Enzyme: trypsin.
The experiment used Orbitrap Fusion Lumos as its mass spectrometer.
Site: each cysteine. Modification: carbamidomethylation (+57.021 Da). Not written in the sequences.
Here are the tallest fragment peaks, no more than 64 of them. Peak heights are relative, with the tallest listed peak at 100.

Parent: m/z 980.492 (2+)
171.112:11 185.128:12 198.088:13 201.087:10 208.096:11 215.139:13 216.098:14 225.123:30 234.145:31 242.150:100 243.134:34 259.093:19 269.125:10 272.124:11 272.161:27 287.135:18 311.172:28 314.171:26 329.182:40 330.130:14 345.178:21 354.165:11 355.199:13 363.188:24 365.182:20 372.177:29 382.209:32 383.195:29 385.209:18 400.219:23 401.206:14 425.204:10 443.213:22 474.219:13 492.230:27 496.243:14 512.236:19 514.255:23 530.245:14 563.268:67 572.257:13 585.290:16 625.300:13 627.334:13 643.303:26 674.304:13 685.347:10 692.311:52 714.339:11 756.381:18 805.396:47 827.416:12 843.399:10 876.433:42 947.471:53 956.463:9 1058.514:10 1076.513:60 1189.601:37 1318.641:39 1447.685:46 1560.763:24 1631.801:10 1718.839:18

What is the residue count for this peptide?
18 residues.

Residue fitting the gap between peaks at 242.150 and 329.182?
The peaks are 87.032 apart, matching serine (S) with residue mass 87.032.

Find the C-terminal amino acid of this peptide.
Lysine (K)

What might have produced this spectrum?
LQSALEEIEAALEAEESK [near certain, 99%]

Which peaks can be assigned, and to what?
- 242.150: b2
- 563.268: y5
- 1076.513: y10
- 947.471: y9
- 692.311: y6
- 805.396: y7
- 1447.685: y13
- 876.433: y8
- 329.182: b3
- 1318.641: y12
- 1189.601: y11
- 243.134: LE internal
- 382.209: b4-H2O
- 234.145: y2
- 225.123: b2-NH3
- 372.177: LEE internal
- 383.195: b4-NH3
- 311.172: b3-H2O
- 272.161: SAL internal
- 492.230: y4
- 314.171: ALE internal
- 1560.763: y14
- 363.188: y3
- 400.219: b4
- 443.213: ALEE internal
- 345.178: y3-H2O
- 259.093: EE internal
- 1718.839: y16
- 385.209: IEAA internal
- 287.135: QSA internal
- 216.098: QS internal
- 530.245: y10-NH3²⁺
- 330.130: EAE internal
- 401.206: SALE internal
- 215.139: LE-CO internal
- 474.219: y4-H2O
- 198.088: QS-H2O internal
- 674.304: y6-H2O
- 185.128: AL internal
- 272.124: EAA internal
- 354.165: LEE-H2O internal
- 201.087: EA internal
- 1631.801: y15
- 269.125: QSA-H2O internal

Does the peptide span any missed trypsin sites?
None.

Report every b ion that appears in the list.
b2, b3 and b4.

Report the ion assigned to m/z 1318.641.
m/z 1318.641 = y12; the last 12 residues (EIEAALEAEESK), charge 1+.